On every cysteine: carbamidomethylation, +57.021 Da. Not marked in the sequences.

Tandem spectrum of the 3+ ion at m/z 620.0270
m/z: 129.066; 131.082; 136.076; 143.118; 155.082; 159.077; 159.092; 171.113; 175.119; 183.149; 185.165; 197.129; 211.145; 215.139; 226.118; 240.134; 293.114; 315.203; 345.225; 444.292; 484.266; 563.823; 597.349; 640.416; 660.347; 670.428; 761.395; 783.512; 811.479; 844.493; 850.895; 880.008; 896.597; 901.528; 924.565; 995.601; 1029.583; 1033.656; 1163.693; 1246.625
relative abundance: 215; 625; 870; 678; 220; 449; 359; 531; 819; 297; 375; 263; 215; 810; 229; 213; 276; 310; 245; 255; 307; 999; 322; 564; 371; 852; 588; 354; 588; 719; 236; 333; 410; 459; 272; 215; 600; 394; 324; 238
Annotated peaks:
175.119	y1
670.428	y6
783.512	y7
896.597	y8
1033.656	y9
844.493	y15 2+
880.008	y16 2+
171.113	b2
143.118	a2
Assignment: VAGFEIAHHLLPIVVSR 90%
Mods: none; Molecular formula: C87H140N24O21; Precursor error: -1.8 ppm; Bonds covered: 7 of 16; Protein match: Phosphate-binding protein of phosphate ABC transporter (FRAAL4942, Q0RG06); Position in protein: 673-689; Taxon: Frankia alni; Precursor neutral mass: 1857.059 Da; Order not shown by the fragments: G3-H8, P12-S16
Likely interfering peptide: EIYECPAAITLLTAHR [z=3] - y4 484.266, y5 597.349, y7 811.479, y8 924.565, y9 995.601, y11 1163.693

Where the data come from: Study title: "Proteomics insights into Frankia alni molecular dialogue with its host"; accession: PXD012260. The sample analysed here came from Frankia alni ACN14a. Conditions of this sample: strain: ACN14a. Protease: trypsin. For these measurements the instrument was Q Exactive.